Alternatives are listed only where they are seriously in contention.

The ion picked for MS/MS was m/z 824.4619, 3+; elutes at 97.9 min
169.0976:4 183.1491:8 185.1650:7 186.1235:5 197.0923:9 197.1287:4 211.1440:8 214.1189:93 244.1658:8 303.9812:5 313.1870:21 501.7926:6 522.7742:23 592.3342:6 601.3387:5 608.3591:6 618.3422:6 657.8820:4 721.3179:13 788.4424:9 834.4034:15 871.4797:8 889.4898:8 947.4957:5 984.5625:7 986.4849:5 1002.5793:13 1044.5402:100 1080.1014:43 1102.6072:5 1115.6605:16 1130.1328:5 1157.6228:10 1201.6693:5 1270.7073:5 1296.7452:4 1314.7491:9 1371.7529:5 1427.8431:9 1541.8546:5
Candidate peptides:
- VNVPVVGGHAGITIIPLISQ(deam)C(cam)TPK	good, 85%
Mods: deamidation on Q20 and carbamidomethylation on C21
Calculated monoisotopic mass: 2470.3618 Da
Precursor mass error: +0.9 ppm
Backbone bonds with an ion: 11 of 23
Organism: Danio rerio
Neutral mass: 2470.364 Da
Fragment annotation: 244.1658 = y_2, 721.3179 = y_6, 834.4034 = y_7, 947.4957 = y_8, 1044.5402 = y_9, 522.7742 = y_9++, 1157.6228 = y_10, 1270.7073 = y_11, 1371.7529 = y_12, 1541.8546 = y_14, 1080.1014 = y_21++, 214.1189 = b_2, 313.1870 = b_3, 1201.6693 = b_13, 601.3387 = b_13++, 1314.7491 = b_14, 657.8820 = b_14++, 1427.8431 = b_15, 197.0923 = b_2-NH3, 592.3342 = b_13-H2O++, 1296.7452 = b_14-H2O, 186.1235 = a_2, 183.1491 = internal IP-CO, 197.1287 = internal VP, 211.1440 = internal IP

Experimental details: The sample originates from Danio rerio. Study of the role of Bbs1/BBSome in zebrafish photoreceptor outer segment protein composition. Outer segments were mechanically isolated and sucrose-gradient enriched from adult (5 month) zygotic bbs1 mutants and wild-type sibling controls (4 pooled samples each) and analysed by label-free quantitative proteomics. Enzymatic digestion was performed using trypsin. Fragmentation: HCD; instrument: Q Exactive HF.